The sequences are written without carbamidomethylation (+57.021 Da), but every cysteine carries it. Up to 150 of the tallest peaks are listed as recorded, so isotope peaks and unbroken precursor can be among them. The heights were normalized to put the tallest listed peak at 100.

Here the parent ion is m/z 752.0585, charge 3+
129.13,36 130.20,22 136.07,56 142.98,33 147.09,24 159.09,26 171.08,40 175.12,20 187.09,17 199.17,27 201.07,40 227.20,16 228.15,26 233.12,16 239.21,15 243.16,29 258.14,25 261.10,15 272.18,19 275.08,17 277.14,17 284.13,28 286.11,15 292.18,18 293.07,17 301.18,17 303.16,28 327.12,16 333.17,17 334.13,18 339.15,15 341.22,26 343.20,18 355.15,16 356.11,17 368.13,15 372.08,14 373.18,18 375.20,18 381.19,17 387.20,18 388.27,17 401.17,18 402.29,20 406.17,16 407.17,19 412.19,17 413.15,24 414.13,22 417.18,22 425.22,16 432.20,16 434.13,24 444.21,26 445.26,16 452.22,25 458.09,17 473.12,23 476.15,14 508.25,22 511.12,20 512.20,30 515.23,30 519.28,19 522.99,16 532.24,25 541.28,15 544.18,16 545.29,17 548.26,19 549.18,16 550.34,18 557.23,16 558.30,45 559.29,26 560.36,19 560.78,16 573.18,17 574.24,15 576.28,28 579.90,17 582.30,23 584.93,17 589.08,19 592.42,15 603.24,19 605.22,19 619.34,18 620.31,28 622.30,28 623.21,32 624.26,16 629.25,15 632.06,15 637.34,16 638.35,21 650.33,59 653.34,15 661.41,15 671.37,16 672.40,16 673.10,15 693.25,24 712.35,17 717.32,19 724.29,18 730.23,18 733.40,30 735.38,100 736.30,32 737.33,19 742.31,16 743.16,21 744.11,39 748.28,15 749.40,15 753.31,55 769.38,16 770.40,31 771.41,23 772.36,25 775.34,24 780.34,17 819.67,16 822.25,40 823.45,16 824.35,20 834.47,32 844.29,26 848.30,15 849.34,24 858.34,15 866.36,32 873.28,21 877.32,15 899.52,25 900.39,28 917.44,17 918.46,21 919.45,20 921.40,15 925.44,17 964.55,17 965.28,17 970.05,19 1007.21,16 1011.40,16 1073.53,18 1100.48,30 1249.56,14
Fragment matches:
735.38	y6
136.07	immonium Y
558.30	b5-H2O
171.08	b2
129.13	y1-H2O
834.47	y7
736.30	y6 iso1
243.16	y2-NH3
576.28	b5
284.13	b3
622.30	y5
413.15	b4
147.09	y1
582.30	b11^2
508.25	y4
407.17	y3
1073.53	y9-H2O
671.37	b6-H2O
921.40	y16^2
Likeliest peptide: GILEYLSVNSSQEVINTM[+15.9949]LK (99%)
Theoretical neutral mass: 2253.1562 Da | Mass error: -1.1 ppm | Explained intensity: 19% | Protein match: Sulfotransferase (Tery_1487, Q115P9) | Position in protein: 551-570

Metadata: The sample under study is from Trichodesmium erythraeum IMS101. Sample details: strain: IMS101. The enzyme used for digestion was trypsin. Instrument used: Orbitrap Fusion. Fragment m/z values are accurate only to about 0.5.